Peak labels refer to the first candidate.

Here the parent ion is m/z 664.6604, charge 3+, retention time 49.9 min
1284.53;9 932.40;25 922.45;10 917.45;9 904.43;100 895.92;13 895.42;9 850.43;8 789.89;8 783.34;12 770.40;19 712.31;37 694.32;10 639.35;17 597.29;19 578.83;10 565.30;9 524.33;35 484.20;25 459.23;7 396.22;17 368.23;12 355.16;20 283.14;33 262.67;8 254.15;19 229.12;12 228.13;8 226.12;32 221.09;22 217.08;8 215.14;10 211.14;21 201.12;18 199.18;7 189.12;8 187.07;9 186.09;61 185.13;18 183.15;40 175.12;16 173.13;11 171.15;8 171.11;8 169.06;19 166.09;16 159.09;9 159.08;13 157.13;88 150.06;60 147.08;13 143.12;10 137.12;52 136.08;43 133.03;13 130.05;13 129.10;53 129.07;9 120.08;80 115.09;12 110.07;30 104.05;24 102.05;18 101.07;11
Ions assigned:
mz,ion
904.43,y16^2
157.13,a2
120.08,immonium F
136.08,immonium Y
524.33,y4
110.07,immonium H
104.05,immonium M
770.40,y6
185.13,b2
639.35,y5
175.12,y1
895.92,y16-17^2
895.42,y16-18^2
789.89,y13^2
262.67,y4^2
228.13,int. IGG
459.23,y7^2
Best candidate: AIGGDRYPGSTFMDHVLR
Chance of being right: 90%
Mods: none | Monoisotopic mass: 1990.9683 Da | Precursor mass error: -4.5 ppm | Matched intensity: 37% | Precursor neutral mass: 1990.959 Da | Residues the ladder does not order: A1-I2, G3-D5, R6-T11, H15-L17

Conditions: The origin of the sample is Homo sapiens. Recorded for this sample: material: cell lysate; method: SILAC, Q Exactive; silac pair: MCF-10A vs MCF-7. Dissociation method: HCD.